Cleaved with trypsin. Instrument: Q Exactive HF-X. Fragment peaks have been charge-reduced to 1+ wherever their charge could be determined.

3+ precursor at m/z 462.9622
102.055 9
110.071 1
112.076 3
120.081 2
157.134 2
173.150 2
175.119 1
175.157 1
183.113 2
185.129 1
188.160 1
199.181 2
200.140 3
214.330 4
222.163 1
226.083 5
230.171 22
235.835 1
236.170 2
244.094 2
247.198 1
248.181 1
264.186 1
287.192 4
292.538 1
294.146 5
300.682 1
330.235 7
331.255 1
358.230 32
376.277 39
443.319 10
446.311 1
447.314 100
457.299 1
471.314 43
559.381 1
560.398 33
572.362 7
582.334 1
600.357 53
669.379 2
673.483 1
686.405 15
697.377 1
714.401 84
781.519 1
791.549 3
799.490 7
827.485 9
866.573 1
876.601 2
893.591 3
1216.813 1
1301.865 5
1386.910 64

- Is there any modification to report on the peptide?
  Yes, the peptide is modified: a TMT 6/10/11-plex tag on the N-terminus and a TMT 6/10/11-plex tag on K9.

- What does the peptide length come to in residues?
  9 amino acid residues.

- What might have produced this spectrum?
  (tmt)-GAIENLLAK(tmt)
Estimated confidence: 0.99

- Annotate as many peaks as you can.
  102.055 = immonium E | 157.134 = AI-28 internal | 185.129 = AI internal | 226.083 = EN-18 internal | 230.171 = cleaved tag | 244.094 = EN internal | 287.192 = b1 | 330.235 = a2 | 358.230 = b2 | 376.277 = y1 | 443.319 = a3 | 447.314 = y2 | 471.314 = b3 | 560.398 = y3 | 572.362 = a4 | 600.357 = b4 | 673.483 = y4 | 686.405 = a5 | 697.377 = b5-17 | 714.401 = b5 | 799.490 = a6 | 827.485 = b6